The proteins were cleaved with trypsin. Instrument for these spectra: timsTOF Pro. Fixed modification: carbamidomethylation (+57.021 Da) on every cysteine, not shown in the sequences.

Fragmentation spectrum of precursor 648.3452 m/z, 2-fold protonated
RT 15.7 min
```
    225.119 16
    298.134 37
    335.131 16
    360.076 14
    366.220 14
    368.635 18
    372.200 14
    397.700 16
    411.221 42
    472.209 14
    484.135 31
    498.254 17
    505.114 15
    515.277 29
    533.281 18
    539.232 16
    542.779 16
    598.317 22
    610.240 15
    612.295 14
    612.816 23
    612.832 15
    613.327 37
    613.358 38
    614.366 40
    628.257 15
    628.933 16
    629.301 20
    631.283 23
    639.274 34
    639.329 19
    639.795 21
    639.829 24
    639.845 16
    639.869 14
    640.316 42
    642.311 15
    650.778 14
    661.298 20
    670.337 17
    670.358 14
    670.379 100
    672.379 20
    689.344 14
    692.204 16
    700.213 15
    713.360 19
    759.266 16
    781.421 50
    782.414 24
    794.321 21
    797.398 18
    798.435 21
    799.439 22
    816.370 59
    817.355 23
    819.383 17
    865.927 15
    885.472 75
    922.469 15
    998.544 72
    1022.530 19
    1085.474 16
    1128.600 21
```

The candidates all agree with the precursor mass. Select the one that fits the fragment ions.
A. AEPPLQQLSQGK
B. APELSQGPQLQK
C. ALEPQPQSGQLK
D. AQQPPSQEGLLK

APELSQGPQLQK (B).

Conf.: 99%
Assignments: 670.379 [y(6)]; 885.472 [y(8)]; 998.544 [y(9)]; 781.421 [y(7)-17]; 411.221 [b(4)]; 613.358 [y(5)]; 298.134 [b(3)]; 639.829 [parent-18^2+ isotope]; 798.435 [y(7)]; 639.329 [parent-18^2+]; 498.254 [b(5)]; 639.845 [parent-17^2+]; 612.832 [y(11)^2+]; 612.295 [internal PELSQG]